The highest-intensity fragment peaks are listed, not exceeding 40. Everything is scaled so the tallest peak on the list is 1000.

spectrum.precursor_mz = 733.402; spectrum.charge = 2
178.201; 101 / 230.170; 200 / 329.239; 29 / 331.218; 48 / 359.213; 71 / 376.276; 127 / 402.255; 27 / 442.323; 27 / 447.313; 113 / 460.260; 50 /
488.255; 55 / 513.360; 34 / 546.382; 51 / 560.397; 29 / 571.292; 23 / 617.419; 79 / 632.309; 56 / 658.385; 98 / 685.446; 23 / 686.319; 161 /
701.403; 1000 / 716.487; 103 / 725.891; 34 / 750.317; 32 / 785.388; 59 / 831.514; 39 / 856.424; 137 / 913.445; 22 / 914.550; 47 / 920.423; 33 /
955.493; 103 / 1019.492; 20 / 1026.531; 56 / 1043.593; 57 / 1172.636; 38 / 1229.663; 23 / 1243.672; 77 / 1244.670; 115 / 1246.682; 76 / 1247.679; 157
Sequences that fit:
  [+229.1629]-EEM[+15.9949]DVAVAK[+229.1629], almost certain, 99%
Mods: a TMT 6/10/11-plex tag on the N-terminus, oxidation on M3 and a TMT 6/10/11-plex tag on K9
Formula: C57[13C]8H110N12[15N]2O21S
Calculated monoisotopic mass: 1464.7900 Da
Bond coverage: 8 of 8
Protein: Bifunctional coenzyme A synthase (Coasy, Q9DBL7)
Protein positions: 453-461
Organism: Mus musculus
Precursor neutral mass: 1464.789 Da
Annotated peaks:
ion	m/z
p-CH4SO++	701.40
cleaved tag	230.17
b4-CH4SO+	686.32
b6-CH4SO+	856.42
y1+	376.28
y2+	447.31
b7-CH4SO+	955.49
y5+	716.49
y4+	617.42
b1+	359.21
b5-CH4SO+	785.39
y8-CH4SO+	1043.59
b8-CH4SO+	1026.53
b2+	488.26
y3+	546.38
a2+	460.26
a1+	331.22
y7-CH4SO+	914.55
y6+	831.51
b6+	920.42
b4+	750.32
b3-CH4SO+	571.29
b7+	1019.49

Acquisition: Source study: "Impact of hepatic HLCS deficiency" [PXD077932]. The specimen is from Mus musculus. Experimental condition: run type: fraction series; material: liver; genotype: Hlcs floxed; time: 24 h fasted; tmt mix: eGFP-injected control and iCre-injected Hlcs liver knockout; fraction: 11. Cleaved with trypsin. Fragment spectra were generated by HCD and measured on Orbitrap Fusion Lumos.